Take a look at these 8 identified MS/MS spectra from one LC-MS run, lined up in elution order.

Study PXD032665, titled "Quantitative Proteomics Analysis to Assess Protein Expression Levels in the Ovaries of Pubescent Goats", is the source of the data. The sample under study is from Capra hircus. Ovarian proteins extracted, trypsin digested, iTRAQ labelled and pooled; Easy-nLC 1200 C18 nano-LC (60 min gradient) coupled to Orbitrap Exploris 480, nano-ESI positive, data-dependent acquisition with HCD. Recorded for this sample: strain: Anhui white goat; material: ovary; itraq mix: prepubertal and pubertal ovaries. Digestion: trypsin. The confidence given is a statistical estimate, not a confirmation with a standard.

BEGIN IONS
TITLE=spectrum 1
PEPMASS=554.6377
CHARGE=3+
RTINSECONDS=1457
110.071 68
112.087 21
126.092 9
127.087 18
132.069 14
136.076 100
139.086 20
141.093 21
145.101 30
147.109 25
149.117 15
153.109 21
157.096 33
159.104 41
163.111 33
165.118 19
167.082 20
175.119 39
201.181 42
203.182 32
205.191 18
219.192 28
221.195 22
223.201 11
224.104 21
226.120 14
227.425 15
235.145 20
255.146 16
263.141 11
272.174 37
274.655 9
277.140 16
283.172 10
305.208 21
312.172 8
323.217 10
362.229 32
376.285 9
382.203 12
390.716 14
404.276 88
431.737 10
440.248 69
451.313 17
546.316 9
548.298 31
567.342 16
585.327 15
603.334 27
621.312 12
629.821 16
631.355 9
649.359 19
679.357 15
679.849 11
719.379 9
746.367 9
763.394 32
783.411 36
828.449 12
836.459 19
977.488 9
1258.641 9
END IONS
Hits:
#1 (+304.21)-VYTDVNTHRPR, 99%
Precursor error: -2.4 ppm; Bond coverage: 7 of 10; Protein's organism: Capra hircus
Peaks accounted for: immonium H at 110.071, immonium R-NH3 at 112.087, immonium Y at 136.076, y1 at 175.119, y2-NH3 at 255.146, y2 at 272.174, y4-NH3(2+) at 274.655, y4(2+) at 283.172, a1 at 376.285, y6-NH3(2+) at 382.203, y6(2+) at 390.716, b1 at 404.276, y7-NH3(2+) at 431.737, y7(2+) at 440.248, y4-NH3 at 548.298, b2 at 567.342, y10-NH3(2+) at 621.312, y10(2+) at 629.821, y5-NH3 at 649.359, y6-NH3 at 763.394, b4 at 783.411, y8-NH3 at 977.488, y10 at 1258.641

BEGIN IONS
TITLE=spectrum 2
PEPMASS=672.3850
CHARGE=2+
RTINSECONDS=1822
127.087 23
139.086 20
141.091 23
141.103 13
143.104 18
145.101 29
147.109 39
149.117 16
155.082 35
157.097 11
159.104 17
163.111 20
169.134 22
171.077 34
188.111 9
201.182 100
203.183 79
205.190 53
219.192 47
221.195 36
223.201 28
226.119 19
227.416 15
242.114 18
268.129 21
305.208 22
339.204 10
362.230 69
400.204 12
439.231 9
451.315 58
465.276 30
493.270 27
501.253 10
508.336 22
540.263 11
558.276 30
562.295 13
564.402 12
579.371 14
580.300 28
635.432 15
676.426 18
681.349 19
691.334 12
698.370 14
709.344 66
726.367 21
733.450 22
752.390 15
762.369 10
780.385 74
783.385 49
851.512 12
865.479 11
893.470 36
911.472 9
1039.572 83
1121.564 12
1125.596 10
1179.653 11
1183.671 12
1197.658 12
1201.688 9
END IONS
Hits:
#1 (+304.21)-GMSEALK(+304.21), 90%
Precursor error: -13.8 ppm; Bond coverage: 6 of 6; Protein's organism: Capra hircus
Peaks accounted for: whole tag at 305.208, b1 at 362.230, y1 at 451.315, a2 at 465.276, b2 at 493.270, b3-H2O at 562.295, y2 at 564.402, b3 at 580.300, y3 at 635.432, a4 at 681.349, b4-H2O at 691.334, b4 at 709.344, a5 at 752.390, b5-H2O at 762.369, b5 at 780.385, y5 at 851.512, b6 at 893.470

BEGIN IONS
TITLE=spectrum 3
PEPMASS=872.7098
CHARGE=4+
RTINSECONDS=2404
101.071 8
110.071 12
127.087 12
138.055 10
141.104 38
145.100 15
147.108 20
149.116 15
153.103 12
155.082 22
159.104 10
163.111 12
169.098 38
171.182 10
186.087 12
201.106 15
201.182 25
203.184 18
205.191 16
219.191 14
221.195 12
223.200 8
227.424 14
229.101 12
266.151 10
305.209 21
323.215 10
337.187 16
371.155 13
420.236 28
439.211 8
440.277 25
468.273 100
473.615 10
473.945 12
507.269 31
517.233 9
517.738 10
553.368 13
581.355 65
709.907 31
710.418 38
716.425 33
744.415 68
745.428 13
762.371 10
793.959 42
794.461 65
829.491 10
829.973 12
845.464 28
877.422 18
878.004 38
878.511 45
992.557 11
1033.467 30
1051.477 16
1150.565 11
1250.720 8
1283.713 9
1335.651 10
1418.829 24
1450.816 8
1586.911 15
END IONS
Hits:
#1 (+304.21)-DSPSADSSVGQLGPMPAPAPASSGTRPTLK(+304.21), 90%
Precursor error: -3.9 ppm; Bond coverage: 12 of 29; Protein's organism: Capra hircus
Peaks accounted for: immonium Q at 101.071, int. PAP at 266.151, whole tag at 305.209, int. PAPA at 337.187, int. PSAD at 371.155, b1 at 420.236, y11(3+) at 473.615, y11(3+)+i at 473.945, b2 at 507.269, y11(2+) at 709.907, y12(2+) at 745.428, y13(2+) at 793.959, y13(2+)+i at 794.461, y14(2+) at 829.491, b6 at 877.422, y15(2+) at 878.004, y15(2+)+i at 878.511, b8-H2O at 1033.467, b8 at 1051.477, b9 at 1150.565, y9 at 1250.720, b11 at 1335.651, y11 at 1418.829, y13 at 1586.911

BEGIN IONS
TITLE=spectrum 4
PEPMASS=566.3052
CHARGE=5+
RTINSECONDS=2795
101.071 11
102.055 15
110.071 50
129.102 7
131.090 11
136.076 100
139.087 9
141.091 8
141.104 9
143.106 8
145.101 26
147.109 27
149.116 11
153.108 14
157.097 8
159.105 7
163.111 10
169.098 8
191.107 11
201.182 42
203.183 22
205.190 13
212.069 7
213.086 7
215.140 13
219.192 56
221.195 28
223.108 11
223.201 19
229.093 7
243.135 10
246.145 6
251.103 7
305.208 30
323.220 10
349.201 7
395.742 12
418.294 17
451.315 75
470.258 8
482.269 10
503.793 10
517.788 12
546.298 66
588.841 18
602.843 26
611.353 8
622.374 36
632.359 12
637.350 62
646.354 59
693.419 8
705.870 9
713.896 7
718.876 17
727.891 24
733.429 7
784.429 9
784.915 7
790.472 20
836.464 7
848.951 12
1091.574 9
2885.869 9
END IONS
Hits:
#1 (+304.21)-GGRPGFSAGLSYLELNNPAGNK(+304.21), 90%
Precursor error: -12.1 ppm; Bond coverage: 12 of 21; Protein's organism: Capra hircus
Peaks accounted for: immonium E at 102.055, immonium Y at 136.076, int. PA at 169.098, int. LE-CO at 215.140, int. SY-CO at 223.108, int. NN at 229.093, int. LE at 243.135, int. SY at 251.103, y5(2+) at 395.742, y1 at 451.315, int. LELN at 470.258, b7(2+) at 482.269, b8(2+) at 517.788, b9(2+) at 546.298, b10(2+) at 602.843, y3 at 622.374, b11-H2O(2+) at 637.350, b11(2+) at 646.354, y4 at 693.419, b12-H2O(2+) at 718.876, b12(2+) at 727.891, b13(2+) at 784.429, y5 at 790.472, b14(2+) at 848.951, b9 at 1091.574

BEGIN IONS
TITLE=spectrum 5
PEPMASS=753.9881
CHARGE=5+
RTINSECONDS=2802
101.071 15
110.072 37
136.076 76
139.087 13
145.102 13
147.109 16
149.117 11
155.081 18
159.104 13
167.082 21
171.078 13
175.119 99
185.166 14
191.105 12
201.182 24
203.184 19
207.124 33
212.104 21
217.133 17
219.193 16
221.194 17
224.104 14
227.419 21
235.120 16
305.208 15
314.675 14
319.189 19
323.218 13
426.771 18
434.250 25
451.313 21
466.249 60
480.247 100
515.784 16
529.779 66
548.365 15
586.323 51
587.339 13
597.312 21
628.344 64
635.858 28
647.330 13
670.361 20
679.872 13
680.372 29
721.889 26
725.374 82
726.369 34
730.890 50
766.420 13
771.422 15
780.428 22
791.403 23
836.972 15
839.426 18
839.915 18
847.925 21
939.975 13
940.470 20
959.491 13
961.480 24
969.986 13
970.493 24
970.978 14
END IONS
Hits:
#1 (+304.21)-EYQPHVIVSTTGPNPFNTLTDRELEEYRR, 90%
Precursor error: -0.6 ppm; Bond coverage: 11 of 28; Protein's organism: Capra hircus
Peaks accounted for: immonium Q at 101.071, immonium H at 110.072, immonium Y at 136.076, int. GP at 155.081, y1 at 175.119, int. PH-CO at 207.124, int. PN at 212.104, int. PH at 235.120, b1 at 434.250, b5(2+) at 480.247, b6(2+) at 529.779, b7(2+) at 586.323, b2 at 597.312, b8(2+) at 635.858, b9-H2O(2+) at 670.361, b3 at 725.374, b11-H2O(2+) at 771.422, b11(2+) at 780.428, y13-NH3(2+) at 839.426, y13(2+) at 847.925, b5 at 959.491, y15-NH3(2+) at 961.480, y15(2+) at 969.986, y15(2+)+i at 970.493

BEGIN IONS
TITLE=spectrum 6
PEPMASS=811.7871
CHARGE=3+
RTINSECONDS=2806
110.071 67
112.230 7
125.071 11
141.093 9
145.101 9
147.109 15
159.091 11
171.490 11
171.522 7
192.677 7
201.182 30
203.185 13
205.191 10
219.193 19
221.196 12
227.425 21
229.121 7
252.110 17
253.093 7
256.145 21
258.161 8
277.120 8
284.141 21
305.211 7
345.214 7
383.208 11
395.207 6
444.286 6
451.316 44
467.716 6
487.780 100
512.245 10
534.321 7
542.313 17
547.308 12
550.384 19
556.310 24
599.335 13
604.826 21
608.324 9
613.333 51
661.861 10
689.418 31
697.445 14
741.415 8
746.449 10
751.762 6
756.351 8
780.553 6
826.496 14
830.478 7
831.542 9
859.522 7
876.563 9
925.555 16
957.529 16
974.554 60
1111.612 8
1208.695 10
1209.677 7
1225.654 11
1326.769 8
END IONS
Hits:
#1 (+304.21)-RLDGIDHNPWVEFVK(+304.21), 99%
Precursor error: -1.3 ppm; Bond coverage: 11 of 14; Protein's organism: Capra hircus
Peaks accounted for: immonium H at 110.071, immonium W at 159.091, int. HN at 252.110, int. DH at 253.093, int. PW-CO at 256.145, int. EF at 277.120, int. PW at 284.141, whole tag at 305.211, b3(2+) at 345.214, int. PWV at 383.208, y1 at 451.316, b6(2+) at 487.780, int. PWVE at 512.245, b7-H2O(2+) at 547.308, y2 at 550.384, b7(2+) at 556.310, b8(2+) at 613.333, b9(2+) at 661.861, b3 at 689.418, b4 at 746.449, y4 at 826.496, b5 at 859.522, y5 at 925.555, b6-NH3 at 957.529, b6 at 974.554, b7 at 1111.612, y7 at 1208.695, b8 at 1225.654

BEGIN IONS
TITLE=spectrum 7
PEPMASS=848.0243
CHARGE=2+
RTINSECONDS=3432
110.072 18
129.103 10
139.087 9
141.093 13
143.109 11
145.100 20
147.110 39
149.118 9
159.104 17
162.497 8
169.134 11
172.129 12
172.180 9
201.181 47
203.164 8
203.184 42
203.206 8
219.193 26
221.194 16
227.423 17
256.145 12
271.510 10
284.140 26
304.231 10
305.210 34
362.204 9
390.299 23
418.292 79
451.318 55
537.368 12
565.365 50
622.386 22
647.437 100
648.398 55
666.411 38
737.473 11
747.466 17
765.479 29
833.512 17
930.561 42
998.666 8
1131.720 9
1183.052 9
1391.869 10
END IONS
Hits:
#1 (+304.21)-LFTVPWPVK(+304.21), 99%
Precursor error: -2.4 ppm; Bond coverage: 7 of 8
Peaks accounted for: int. PW-CO at 256.145, int. PW at 284.140, whole tag at 305.210, a1 at 390.299, b1 at 418.292, y1 at 451.318, a2 at 537.368, b2 at 565.365, y3 at 647.437, b3-H2O at 648.398, b3 at 666.411, b4-H2O at 747.466, b4 at 765.479, y4 at 833.512, y5 at 930.561

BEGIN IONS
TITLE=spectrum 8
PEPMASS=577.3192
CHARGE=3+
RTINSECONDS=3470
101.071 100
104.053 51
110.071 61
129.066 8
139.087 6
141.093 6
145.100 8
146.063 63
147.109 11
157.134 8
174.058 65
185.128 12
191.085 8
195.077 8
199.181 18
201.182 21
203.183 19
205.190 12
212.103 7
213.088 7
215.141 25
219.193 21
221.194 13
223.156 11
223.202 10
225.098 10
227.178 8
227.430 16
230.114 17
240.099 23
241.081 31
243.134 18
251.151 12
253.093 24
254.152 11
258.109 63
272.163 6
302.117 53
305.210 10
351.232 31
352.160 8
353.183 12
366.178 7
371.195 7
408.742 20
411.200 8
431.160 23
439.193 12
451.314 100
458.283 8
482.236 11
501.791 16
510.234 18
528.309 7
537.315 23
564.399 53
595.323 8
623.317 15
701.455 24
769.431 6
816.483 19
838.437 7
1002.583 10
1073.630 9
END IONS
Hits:
#1 (+42.01)-MQEIIASVDHIK(+304.21), 99%
Precursor error: -1.7 ppm; Bond coverage: 10 of 11; Protein's organism: Capra hircus
Peaks accounted for: immonium Q at 101.071, immonium M at 104.053, immonium H at 110.071, a1 at 146.063, int. IA-CO at 157.134, b1 at 174.058, int. IA at 185.128, int. HI-CO at 223.156, int. DH-CO at 225.098, int. QE-CO at 230.114, int. QE-H2O at 240.099, int. EI at 243.134, int. HI at 251.151, int. DH at 253.093, int. QE at 258.109, b2 at 302.117, whole tag at 305.210, y3(2+) at 351.232, int. VDH at 352.160, int. DHI at 366.178, y4(2+) at 408.742, b3 at 431.160, int. SVDH at 439.193, y1 at 451.314, y5(2+) at 458.283, y6(2+) at 501.791, y7-H2O(2+) at 528.309, y7(2+) at 537.315, y2 at 564.399, y3 at 701.455, y4 at 816.483, y6 at 1002.583, y7 at 1073.630